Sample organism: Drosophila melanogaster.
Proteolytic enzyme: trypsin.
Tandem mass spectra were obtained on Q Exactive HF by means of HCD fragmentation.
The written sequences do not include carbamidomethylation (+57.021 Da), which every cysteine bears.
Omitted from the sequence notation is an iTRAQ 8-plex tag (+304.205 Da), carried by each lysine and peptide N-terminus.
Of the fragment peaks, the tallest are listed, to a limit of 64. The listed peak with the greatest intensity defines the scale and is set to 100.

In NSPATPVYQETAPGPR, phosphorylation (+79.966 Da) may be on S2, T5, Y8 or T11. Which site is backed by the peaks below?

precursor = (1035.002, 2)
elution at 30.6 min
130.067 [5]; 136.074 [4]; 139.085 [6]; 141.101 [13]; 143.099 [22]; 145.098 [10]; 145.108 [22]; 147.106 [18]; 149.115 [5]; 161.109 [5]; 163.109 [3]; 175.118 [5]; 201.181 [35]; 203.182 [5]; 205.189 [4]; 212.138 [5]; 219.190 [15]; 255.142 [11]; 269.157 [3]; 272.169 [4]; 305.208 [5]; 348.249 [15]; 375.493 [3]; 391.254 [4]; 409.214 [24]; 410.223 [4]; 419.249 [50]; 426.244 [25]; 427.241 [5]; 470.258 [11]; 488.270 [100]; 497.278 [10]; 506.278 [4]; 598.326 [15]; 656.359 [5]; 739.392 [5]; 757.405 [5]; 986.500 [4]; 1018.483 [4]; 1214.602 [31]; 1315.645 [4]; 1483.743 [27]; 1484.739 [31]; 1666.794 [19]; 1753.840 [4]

The modification is located at S2, i.e. NS[+79.9663]PATPVYQETAPGPR. The signal assigned to y12 at 1315.645 and y14 at 1483.743 is compatible with S2 and not with T5. y11 at 1214.602, y12 at 1315.645 and y14 at 1483.743 can be matched with the modification on S2, but not with it on Y8. The fragment evidence, y6 at 598.326, y11 at 1214.602 and y14 at 1483.743, agrees with S2 but not with T11.

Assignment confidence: very high, 99%
Annotated peaks: 175.118 y1, 272.169 y2, 426.244 y4, 497.278 y5, 598.326 y6, 1018.483 y9, 1214.602 y11, 1315.645 y12, 1483.743 y14, 419.249 b1, 255.142 y2-NH3, 409.214 y4-NH3, 488.270 b2-H3PO4, 656.359 b4-H3PO4, 757.405 b5-H3PO4, 391.254 a1, 136.074 imm(Y), 305.208 intact tag, 1484.739 y14 isotope